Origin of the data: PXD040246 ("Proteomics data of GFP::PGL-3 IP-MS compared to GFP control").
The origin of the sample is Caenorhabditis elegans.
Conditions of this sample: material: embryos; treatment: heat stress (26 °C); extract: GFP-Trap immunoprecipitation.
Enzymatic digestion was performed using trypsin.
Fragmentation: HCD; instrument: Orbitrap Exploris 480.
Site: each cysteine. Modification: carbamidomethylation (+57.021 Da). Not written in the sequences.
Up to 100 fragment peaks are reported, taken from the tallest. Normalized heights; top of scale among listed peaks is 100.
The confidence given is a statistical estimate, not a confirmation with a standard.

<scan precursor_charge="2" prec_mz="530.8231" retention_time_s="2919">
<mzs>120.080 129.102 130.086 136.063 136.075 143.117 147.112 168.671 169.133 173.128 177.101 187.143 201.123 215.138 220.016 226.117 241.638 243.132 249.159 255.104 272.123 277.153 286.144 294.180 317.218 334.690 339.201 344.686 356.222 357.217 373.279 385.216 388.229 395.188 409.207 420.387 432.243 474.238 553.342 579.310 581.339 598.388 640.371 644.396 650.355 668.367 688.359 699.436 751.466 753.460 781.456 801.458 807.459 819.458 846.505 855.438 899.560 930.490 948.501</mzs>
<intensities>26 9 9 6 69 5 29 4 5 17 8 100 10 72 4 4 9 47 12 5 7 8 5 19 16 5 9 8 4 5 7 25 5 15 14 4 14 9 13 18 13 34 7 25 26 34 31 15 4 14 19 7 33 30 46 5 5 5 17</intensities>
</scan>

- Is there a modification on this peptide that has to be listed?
  No modifications to list.

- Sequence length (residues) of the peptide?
  9 residues long.

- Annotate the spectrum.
  y1 147.112, y3 373.279, y5 598.388, y6 699.436, y7 846.505, b2 215.138, b6 688.359, y1-18 129.102, y1-17 130.086, a2 187.143, internal PQL 339.201, F immonium 120.080

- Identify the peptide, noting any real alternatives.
  1. TLFTPQLLK, probability 0.99

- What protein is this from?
  CCA tRNA nucleotidyltransferase 1, mitochondrial (hpo-31, Q93795), residues 18 to 26.